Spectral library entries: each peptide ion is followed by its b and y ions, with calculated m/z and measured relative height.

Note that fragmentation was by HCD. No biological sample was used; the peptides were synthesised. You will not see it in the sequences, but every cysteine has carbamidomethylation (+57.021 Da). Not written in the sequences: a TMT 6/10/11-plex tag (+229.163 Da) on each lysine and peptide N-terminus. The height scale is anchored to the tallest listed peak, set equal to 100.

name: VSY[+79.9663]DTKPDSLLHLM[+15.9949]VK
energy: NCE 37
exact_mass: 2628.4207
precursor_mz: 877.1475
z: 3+
m_z: [329.239, 376.276, 416.271, 436.765, 475.344, 593.365, 616.820, 622.380, 699.405, 722.860, 735.464, 766.376, 774.327, 822.918, 872.523, 875.375, 879.460, 928.558, 947.989, 1004.531, 1397.802, 1444.713]
rel: [48, 100, 6, 18, 32, 9, 23, 20, 7, 88, 15, 10, 49, 18, 18, 7, 38, 9, 36, 15, 6, 12]
annotation: ["b1+", "y1+", "b2+", "y5++", "y2+", "y8++", "b6++", "y3+", "y10++", "b8++", "y4+", "b9++", "b4+", "b10++", "y5+", "b5+", "b11++", "y12++", "b12++", "b13++", "y10+", "b8+"]

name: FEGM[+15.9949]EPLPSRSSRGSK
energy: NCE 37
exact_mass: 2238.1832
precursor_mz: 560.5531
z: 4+
m_z: [376.276, 377.239, 397.565, 425.751, 463.308, 467.611, 506.281, 510.625, 520.329, 563.303, 573.961, 578.644, 595.844, 621.658, 621.979, 652.386, 695.355, 700.912, 710.338, 839.381, 931.983, 932.465]
rel: [3, 4, 7, 2, 1, 100, 8, 4, 6, 15, 2, 2, 15, 1, 2, 2, 14, 9, 6, 14, 2, 2]
annotation: ["y1+", "b1+", "y9+++", "y6++", "y2+", "y11+++", "b2+", "y12+++", "y3+", "b3+", "b13+++", "y14+++", "y9++", "y15+++", "b15+++", "y10++", "b10++", "y11++", "b4+", "b5+", "y15++", "b15++"]

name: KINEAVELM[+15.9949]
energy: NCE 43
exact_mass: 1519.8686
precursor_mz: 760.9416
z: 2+
m_z: [166.053, 279.137, 472.302, 507.821, 557.355, 587.428, 621.877, 700.512, 814.555, 943.598, 1014.635, 1113.703, 1242.746]
rel: [41, 11, 100, 85, 22, 16, 13, 3, 7, 15, 11, 3, 1]
annotation: ["y1+", "y2+", "b4++", "b5++", "b6++", "b1+", "b7++", "b2+", "b3+", "b4+", "b5+", "b6+", "b7+"]

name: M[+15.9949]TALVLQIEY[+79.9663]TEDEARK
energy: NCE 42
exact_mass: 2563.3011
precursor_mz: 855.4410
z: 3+
m_z: [266.692, 302.211, 366.732, 376.276, 377.206, 424.245, 478.253, 488.767, 532.377, 539.291, 549.290, 603.414, 660.805, 662.374, 725.327, 732.457, 761.443, 781.869, 847.484, 874.527, 902.440, 951.974, 976.526, 1002.586, 1044.035, 1077.574, 1320.603, 1449.646, 1562.730, 1803.873]
rel: [4, 47, 81, 100, 17, 35, 12, 10, 10, 15, 31, 28, 17, 59, 4, 54, 49, 12, 15, 16, 15, 4, 10, 8, 7, 15, 9, 11, 7, 6]
annotation: ["y2++", "y3++", "y4++", "y1+", "b1+", "y5++", "b2+", "y6++", "y2+", "y7++", "b3+", "y3+", "y8++", "b4+", "y9++", "y4+", "b5+", "y10++", "y5+", "b6+", "y12++", "y13++", "y6+", "b7+", "y15++", "y7+", "y8+", "y9+", "y10+", "y12+"]

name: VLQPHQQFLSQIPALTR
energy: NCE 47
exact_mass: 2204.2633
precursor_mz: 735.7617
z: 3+
m_z: [175.119, 276.167, 329.239, 389.251, 402.750, 442.323, 443.261, 460.288, 466.779, 530.809, 557.341, 570.381, 604.343, 667.434, 670.425, 798.483, 804.493, 885.515, 998.599, 1145.668, 1273.726]
rel: [24, 5, 58, 14, 15, 75, 2, 2, 19, 9, 23, 100, 3, 2, 3, 3, 7, 8, 5, 3, 2]
annotation: ["y1+", "y2+", "b1+", "y3+", "b5++", "b2+", "y8++", "y4+", "b6++", "b7++", "y5+", "b3+", "b8++", "b4+", "y6+", "y7+", "b5+", "y8+", "y9+", "y10+", "y11+"]

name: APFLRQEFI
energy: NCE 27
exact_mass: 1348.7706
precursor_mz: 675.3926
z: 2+
m_z: [132.102, 279.170, 301.207, 407.760, 471.790, 525.293, 536.311, 545.328, 609.845, 658.413, 692.373, 805.457, 814.514, 1049.578]
rel: [3, 11, 100, 15, 6, 9, 54, 7, 41, 11, 4, 3, 4, 61]
annotation: ["y1+", "y2+", "b1+", "b5++", "b6++", "y8++", "b7++", "b3+", "b8++", "b4+", "y5+", "y6+", "b5+", "y8+"]

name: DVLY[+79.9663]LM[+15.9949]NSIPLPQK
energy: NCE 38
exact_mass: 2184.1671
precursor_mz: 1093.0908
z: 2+
m_z: [345.197, 376.276, 444.266, 504.334, 557.350, 601.387, 714.471, 800.379, 811.524, 913.463, 924.608, 1011.640, 1060.499, 1125.683, 1174.542, 1261.574]
rel: [29, 28, 30, 4, 27, 100, 6, 25, 52, 12, 4, 2, 2, 2, 2, 1]
annotation: ["b1+", "y1+", "b2+", "y2+", "b3+", "y3+", "y4+", "b4+", "y5+", "b5+", "y6+", "y7+", "b6+", "y8+", "b7+", "b8+"]

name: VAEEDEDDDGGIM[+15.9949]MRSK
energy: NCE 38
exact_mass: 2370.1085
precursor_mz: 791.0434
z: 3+
m_z: [310.208, 329.239, 376.276, 400.276, 463.308, 529.318, 562.810, 619.409, 658.361, 773.388, 902.430, 1017.457, 1132.484, 1247.511, 1304.533, 1361.554, 1474.638, 1621.674]
rel: [15, 100, 54, 64, 76, 66, 7, 8, 45, 91, 32, 36, 31, 34, 9, 36, 8, 4]
annotation: ["y3++", "b1+", "y1+", "b2+", "y2+", "b3+", "y8++", "y3+", "b4+", "b5+", "b6+", "b7+", "b8+", "b9+", "b10+", "b11+", "b12+", "b13+"]

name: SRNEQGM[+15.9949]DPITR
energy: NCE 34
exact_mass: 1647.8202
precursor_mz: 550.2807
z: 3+
m_z: [175.119, 237.155, 243.655, 276.167, 294.177, 358.698, 422.727, 451.238, 486.303, 524.756, 582.269, 601.330, 630.796, 687.338, 748.366, 805.387]
rel: [15, 2, 2, 2, 2, 9, 2, 2, 100, 3, 51, 4, 2, 2, 3, 1]
annotation: ["y1+", "b2++", "y4++", "y2+", "b3++", "b4++", "b5++", "b6++", "y4+", "b7++", "b8++", "y5+", "b9++", "b10++", "y6+", "y7+"]

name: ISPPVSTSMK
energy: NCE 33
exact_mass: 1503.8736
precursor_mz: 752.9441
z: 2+
m_z: [343.254, 376.276, 430.286, 489.778, 507.316, 527.339, 538.305, 581.821, 594.348, 695.396, 723.460, 782.428, 810.492, 881.496, 911.540, 978.549, 1075.602, 1129.612, 1162.634]
rel: [100, 19, 69, 5, 7, 2, 43, 4, 8, 6, 4, 12, 2, 2, 1, 9, 23, 2, 16]
annotation: ["b1+", "y1+", "b2+", "y7++", "y2+", "b3+", "y8++", "y9++", "y3+", "y4+", "b5+", "y5+", "b6+", "y6+", "b7+", "y7+", "y8+", "b9+", "y9+"]